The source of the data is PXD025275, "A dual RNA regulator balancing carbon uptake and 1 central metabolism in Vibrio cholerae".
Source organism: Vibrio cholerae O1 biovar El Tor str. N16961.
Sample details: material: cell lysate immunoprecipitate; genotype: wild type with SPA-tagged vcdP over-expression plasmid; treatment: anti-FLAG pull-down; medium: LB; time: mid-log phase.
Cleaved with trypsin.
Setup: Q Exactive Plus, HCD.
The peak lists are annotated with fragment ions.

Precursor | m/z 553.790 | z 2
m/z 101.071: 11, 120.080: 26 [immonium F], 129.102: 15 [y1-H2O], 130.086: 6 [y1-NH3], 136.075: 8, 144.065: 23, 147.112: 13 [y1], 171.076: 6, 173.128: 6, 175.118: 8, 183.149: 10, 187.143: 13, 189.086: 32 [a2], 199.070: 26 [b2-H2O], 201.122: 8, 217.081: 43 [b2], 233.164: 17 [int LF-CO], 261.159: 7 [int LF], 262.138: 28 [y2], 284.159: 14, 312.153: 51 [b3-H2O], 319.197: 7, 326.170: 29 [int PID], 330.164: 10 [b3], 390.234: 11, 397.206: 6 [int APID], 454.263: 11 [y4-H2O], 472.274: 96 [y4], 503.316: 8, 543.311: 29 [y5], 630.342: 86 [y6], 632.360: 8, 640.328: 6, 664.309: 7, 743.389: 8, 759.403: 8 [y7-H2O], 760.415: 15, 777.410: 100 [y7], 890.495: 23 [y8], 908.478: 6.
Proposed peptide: DTLFSAPIDK, probability 0.99
Modified residues: none
Molecular formula: C50H79N11O17
Bonds covered: 7 of 9
Measured neutral mass: 1105.565 Da